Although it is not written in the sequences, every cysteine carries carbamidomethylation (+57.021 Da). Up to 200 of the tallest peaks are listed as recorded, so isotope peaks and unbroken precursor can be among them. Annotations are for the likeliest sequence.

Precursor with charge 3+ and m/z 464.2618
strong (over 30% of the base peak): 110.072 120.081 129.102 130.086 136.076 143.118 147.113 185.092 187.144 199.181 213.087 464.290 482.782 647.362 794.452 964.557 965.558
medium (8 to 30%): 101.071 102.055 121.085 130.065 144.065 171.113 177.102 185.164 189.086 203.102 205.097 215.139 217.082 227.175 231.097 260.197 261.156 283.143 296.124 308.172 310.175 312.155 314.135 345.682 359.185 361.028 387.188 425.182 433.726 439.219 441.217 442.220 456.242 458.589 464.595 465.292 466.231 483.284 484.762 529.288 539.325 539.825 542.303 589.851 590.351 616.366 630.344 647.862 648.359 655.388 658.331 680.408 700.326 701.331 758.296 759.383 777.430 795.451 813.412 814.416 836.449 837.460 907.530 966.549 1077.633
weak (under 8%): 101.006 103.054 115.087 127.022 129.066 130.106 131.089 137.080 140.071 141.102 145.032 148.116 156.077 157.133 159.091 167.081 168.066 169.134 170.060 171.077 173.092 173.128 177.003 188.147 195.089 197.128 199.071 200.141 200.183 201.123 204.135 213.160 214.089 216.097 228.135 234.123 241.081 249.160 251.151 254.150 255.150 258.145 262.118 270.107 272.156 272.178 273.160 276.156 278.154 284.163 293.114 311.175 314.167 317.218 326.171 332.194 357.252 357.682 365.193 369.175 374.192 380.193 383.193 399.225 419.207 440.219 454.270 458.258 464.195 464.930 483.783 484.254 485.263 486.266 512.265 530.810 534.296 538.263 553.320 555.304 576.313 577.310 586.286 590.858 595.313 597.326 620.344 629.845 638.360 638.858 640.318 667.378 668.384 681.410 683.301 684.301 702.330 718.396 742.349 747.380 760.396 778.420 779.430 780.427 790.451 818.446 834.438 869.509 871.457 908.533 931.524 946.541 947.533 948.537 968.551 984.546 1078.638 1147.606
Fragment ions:
147.113  y1+ +K
310.175  y2+ +Y
680.408  y5+ +TRL
794.452  y6+ +N
907.530  y7+ +L
454.270  y7++
964.557  y8+ +G
482.782  y8++
1077.633  y9+ +L
539.325  y9++
589.851  y10++ +T
647.362  y11++ +D
213.087  b2+ +PD
314.135  b3+ +T
597.326  b6+ +LGL
484.762  b9++ +NTR
129.102  y1-H2O+
130.086  y1-NH3+
332.194  y5-NH3++
777.430  y6-NH3+
946.541  y8-H2O+
947.533  y8-NH3+
530.810  y9-NH3++
638.360  y11-H2O++
296.124  b3-H2O+
466.231  b5-H2O+
185.092  a2+
458.258  p-H2O+++
458.589  p-NH3+++
387.188  int. DTLG
136.076  imm Y
130.106  y1-H2O+ 13C
131.089  y1-NH3+ 13C
137.080  imm Y 13C
148.116  y1+ 13C
214.089  b2+ 13C
483.284  y8++ 13C
483.783  y8++ 13C2
485.263  b9++ 13C
539.825  y9++ 13C
590.351  y10++ 13C
590.858  y10++ 13C2
638.858  y11-H2O++ 13C
647.862  y11++ 13C
648.359  y11++ 13C2
681.410  y5+ 13C
795.451  y6+ 13C
908.533  y7+ 13C
965.558  y8+ 13C
1078.638  y9+ 13C
Candidates: {"PDTLGLNTRLYK": "99%"}
Formula: C62H103N17O19
Error: +1.4 ppm
Explained intensity: 41%
Bonds covered: 10 of 11

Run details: Sample: Homo sapiens. Digest: trypsin. How were the ions fragmented? By HCD.